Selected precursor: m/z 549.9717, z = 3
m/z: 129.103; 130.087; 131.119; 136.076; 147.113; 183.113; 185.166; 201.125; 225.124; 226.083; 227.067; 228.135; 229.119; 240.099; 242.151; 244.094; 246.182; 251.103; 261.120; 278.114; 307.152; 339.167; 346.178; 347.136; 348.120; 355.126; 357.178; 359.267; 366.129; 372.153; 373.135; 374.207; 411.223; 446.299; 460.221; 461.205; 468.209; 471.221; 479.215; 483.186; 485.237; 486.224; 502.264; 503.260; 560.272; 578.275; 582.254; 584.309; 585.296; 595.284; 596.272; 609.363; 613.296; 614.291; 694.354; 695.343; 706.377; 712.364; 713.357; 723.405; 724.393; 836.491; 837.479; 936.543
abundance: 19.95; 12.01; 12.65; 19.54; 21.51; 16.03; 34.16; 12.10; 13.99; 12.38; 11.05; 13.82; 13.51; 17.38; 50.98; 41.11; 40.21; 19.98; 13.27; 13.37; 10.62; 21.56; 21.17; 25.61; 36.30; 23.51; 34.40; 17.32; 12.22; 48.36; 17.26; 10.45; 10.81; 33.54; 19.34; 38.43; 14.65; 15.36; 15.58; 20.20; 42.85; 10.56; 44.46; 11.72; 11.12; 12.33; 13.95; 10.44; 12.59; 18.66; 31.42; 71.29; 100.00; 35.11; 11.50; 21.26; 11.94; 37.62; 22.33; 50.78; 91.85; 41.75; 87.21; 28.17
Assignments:
y1-H2O: 129.10
y1-NH3: 130.09
imm(Y): 136.08
y1: 147.11
int. SI-H2O: 183.11
int. SI: 201.13
b2-NH3: 225.12
int. QV: 228.14
int. IN[Deamidated]: 229.12
b2: 242.15
int. QD: 244.09
y2: 246.18
int. YS: 251.10
b3-H2O: 339.17
int. N[Deamidated]YS-H2O: 348.12
b3: 357.18
y3: 359.27
int. N[Deamidated]YS: 366.13
int. QDQ: 372.15
y4: 446.30
b4-NH3: 468.21
int. DQQV: 471.22
int. IN[Deamidated]YS: 479.22
b4: 485.24
b5-H2O: 595.28
b5-NH3: 596.27
y5: 609.36
b5: 613.30
b6-H2O: 694.35
b6-NH3: 695.34
y6-H2O: 706.38
b6: 712.36
y6: 724.39
y7: 837.48
y8: 936.54
Likeliest peptide: LQDQQVVIN[Deamidated]YSIVK
Confidence: secure, 99%
Alternatives: none
Modifications: deamidation on N9; Elemental formula: C74H122N18O24; Theoretical neutral mass: 1646.8879 Da; Precursor error: +3.2 ppm; Bonds covered: 12 of 13; Protein's organism: Homo sapiens; Stretches of unproven order: L1-Q2

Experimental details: Species: Homo sapiens. The protease used was trypsin. Note that fragmentation was by HCD.